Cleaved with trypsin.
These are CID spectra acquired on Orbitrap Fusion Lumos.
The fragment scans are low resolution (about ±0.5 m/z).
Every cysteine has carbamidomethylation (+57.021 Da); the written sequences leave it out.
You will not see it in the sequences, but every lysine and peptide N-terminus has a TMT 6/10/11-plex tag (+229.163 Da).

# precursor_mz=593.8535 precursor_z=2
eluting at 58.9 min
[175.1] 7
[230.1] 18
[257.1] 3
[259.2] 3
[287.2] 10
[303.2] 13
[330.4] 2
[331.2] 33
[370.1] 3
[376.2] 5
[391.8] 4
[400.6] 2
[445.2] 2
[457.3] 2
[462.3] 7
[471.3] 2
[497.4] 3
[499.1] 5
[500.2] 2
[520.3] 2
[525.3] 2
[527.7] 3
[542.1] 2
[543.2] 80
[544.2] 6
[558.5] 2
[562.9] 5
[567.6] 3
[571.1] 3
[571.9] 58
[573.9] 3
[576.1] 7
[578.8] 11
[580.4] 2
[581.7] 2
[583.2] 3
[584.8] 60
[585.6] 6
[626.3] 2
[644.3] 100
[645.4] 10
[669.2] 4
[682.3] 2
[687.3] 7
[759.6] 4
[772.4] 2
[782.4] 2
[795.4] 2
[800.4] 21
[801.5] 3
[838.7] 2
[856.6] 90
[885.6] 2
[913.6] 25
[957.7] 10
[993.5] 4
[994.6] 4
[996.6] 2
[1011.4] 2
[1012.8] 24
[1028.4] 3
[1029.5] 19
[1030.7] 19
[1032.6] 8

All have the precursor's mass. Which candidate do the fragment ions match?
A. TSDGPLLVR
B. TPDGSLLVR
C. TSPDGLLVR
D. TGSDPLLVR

TPDGSLLVR, labeled B. Matched b and y ion counts: 8 for A, 11 for B, 8 for C and 9 for D.

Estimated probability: 99%
Fragment annotation: {"175.1": "y(1)+", "257.1": "y(2)-NH3+", "303.2": "a(1)+", "331.2": "b(1)+", "525.3": "b(3)-H2O+", "543.2": "b(3)+", "544.2": "b(3)+ iso1", "584.8": "parent-H2O++", "644.3": "y(6)+", "645.4": "y(6)+ iso1", "669.2": "b(5)-H2O+", "687.3": "b(5)+", "759.6": "y(7)+", "772.4": "a(6)+", "782.4": "b(6)-H2O+", "800.4": "b(6)+", "801.5": "b(6)+ iso1", "856.6": "y(8)+", "913.6": "b(7)+", "994.6": "b(8)-H2O+", "1012.8": "b(8)+"}